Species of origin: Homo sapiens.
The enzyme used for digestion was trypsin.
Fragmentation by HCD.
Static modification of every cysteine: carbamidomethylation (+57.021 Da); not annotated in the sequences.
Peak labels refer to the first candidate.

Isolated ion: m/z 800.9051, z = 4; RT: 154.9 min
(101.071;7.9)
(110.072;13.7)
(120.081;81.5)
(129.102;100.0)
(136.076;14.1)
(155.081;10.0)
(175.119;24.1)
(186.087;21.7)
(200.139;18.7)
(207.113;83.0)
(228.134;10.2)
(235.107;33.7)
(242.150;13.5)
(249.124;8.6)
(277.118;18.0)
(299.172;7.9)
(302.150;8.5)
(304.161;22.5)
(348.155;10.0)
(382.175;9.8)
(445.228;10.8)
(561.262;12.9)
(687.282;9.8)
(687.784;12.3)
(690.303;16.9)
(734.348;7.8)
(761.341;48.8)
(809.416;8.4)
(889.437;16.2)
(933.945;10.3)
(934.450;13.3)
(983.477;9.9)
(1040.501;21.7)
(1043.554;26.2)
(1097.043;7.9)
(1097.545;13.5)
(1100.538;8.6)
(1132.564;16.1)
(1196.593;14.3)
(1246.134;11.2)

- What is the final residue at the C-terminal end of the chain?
  The residue is arginine (R).

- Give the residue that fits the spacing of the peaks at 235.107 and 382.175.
  The separation is 147.068, consistent with phenylalanine (F) at residue mass 147.068.

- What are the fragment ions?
  y1 +R (175.119), y2 +E (304.161), y4 +QE (561.262), y5 +E (690.303), y6 +A (761.341), y7 +K (889.437), y15^2 (933.945), y16^2 +V (983.477), y17^2 +N (1040.501), y18^2 +I (1097.043), y19^2 +A (1132.564), y20^2 +Q (1196.593), y21^2 +V (1246.134), b2 +SF (235.107), b3 +F (382.175), b7 (809.416), a2 (207.113), internal AK (200.139), internal VQ (228.134), internal FE-CO (249.124), internal FE (277.118), internal VQA (299.172), internal FEA (348.155), immonium Q (101.071), immonium F (120.081), y15^2+i (934.450), y18^2+i (1097.545)

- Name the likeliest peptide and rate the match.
  SFFEAKVQAINVSSRFEEEIKAEQEER
Estimated confidence: 99%